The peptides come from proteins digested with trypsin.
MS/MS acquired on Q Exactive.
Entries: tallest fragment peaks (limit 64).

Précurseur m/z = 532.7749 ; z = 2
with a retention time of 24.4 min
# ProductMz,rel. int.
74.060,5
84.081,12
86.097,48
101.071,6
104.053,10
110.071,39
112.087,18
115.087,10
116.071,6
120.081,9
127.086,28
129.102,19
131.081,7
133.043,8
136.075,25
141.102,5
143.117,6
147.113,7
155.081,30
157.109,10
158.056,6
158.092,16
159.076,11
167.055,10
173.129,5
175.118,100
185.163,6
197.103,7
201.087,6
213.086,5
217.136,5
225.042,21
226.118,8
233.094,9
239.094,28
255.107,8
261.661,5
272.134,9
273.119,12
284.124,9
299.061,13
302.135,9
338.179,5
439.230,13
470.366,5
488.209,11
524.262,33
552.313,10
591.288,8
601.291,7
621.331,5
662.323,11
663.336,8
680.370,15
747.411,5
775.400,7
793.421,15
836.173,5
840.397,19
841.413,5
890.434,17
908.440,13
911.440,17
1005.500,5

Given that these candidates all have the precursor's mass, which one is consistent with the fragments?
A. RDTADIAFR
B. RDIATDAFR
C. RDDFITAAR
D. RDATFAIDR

Chosen: D (RDATFAIDR).

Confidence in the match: confident
Fragment matches: 175.118 = y1, 86.097 = imm(L/I), 524.262 = prec-NH3++, 112.087 = imm(R-NH3), 890.434 = b8, 158.092 = y1-NH3, 793.421 = y7, 908.440 = y8, 273.119 = y2-NH3, 662.323 = b6, 157.109 = y1-H2O, 120.081 = imm(F), 272.134 = b2, 591.288 = b5, 255.107 = b2-NH3, 775.400 = b7, 747.411 = a7, 621.331 = y5, 74.060 = imm(T)